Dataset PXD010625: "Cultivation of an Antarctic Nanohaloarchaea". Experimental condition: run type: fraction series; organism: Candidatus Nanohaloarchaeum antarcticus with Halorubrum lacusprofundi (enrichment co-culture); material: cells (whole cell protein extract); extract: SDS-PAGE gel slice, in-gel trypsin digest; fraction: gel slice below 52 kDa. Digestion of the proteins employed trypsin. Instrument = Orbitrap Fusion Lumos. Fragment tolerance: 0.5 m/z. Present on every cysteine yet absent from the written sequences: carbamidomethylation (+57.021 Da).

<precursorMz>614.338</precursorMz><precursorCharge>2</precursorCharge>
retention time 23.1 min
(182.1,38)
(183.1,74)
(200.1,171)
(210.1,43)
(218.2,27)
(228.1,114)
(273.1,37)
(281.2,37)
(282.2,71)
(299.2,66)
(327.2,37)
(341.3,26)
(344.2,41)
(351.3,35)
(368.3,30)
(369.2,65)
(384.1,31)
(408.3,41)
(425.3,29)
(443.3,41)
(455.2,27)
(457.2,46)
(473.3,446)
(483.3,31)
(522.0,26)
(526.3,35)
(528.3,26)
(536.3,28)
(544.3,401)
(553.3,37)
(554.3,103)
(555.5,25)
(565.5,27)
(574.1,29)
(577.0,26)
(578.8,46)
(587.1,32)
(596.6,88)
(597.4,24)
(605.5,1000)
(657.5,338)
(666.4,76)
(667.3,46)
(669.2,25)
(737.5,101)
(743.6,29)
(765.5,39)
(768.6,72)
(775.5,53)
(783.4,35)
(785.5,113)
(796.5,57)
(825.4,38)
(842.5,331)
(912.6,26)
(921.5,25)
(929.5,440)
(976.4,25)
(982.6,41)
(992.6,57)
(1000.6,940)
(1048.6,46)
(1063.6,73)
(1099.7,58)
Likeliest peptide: QVASGQIAPSAAK
Estimated confidence: secure, 99%
Modified residues: none
Chemical formula: C52H90N16O18
Calculated mass: 1226.6619 Da
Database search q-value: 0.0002
Observed mass: 1226.661 Da
Order taken from the database: P9-A11, A12-K13
Peak annotations:
a2 or y2-H2O 200.1
b2-H2O 210.1
y2 218.2
b2 228.1
b3-H2O 281.2
b3-NH3 282.2
b3 299.2
b4-H2O 368.3
b4-NH3 369.2
b5-H2O 425.3
b5 443.3
y5 473.3
y6-H2O 526.3
y6 544.3
b6-H2O 553.3
b6-NH3 554.3
b6-NH3 M+1 555.5
parent-H2O 2+ 605.5
y7 657.5
b7-H2O 666.4
b8-H2O 737.5
y8 785.5
y9-NH3 825.4
y9 842.5
y10-NH3 912.6
b10-H2O 921.5
y10 929.5
b11-H2O 992.6
y11 1000.6
b12-H2O 1063.6
y12 1099.7